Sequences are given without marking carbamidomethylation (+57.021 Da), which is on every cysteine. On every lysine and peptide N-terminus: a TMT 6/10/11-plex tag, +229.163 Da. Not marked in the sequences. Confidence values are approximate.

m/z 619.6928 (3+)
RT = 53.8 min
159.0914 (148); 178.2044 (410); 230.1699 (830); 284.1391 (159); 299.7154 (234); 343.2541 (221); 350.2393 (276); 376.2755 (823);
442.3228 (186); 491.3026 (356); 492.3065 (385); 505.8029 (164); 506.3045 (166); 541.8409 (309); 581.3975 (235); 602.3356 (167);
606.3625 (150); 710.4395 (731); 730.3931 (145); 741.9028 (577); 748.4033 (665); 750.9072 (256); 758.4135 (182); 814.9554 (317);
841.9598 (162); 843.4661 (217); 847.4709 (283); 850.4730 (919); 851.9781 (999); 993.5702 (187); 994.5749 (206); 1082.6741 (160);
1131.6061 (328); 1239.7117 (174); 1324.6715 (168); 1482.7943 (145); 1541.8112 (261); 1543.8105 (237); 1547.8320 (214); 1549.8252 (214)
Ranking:
1. IVREPWVEQDK: 0.99
PTMs: only the fixed ones
Matched intensity: 44%
Bonds covered: 7 of 10
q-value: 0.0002
Protein match: 4-hydroxyphenylpyruvate dioxygenase (Hpd, P49429)
Taxon: Mus musculus
Marked peaks:
376.28	y1
491.30	y2
748.40	y4
847.47	y5
343.25	b1
442.32	b2
299.72	b3(2+)
505.80	b6(2+)
602.34	y3-NH3
730.39	y4-H2O
581.40	b3-NH3
710.44	b4-NH3
993.57	b6-NH3
159.09	W immonium
230.17	cleaved tag
506.30	b6(2+)+i
994.57	b6-NH3+i

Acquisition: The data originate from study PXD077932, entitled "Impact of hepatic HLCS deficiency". Organism of origin: Mus musculus. Sample details: run type: fraction series; material: liver; genotype: Hlcs floxed; time: 24 h fasted; tmt mix: eGFP-injected control and iCre-injected Hlcs liver knockout; fraction: 4. Proteolysis: trypsin. Instrument: Orbitrap Fusion Lumos; fragmentation: HCD.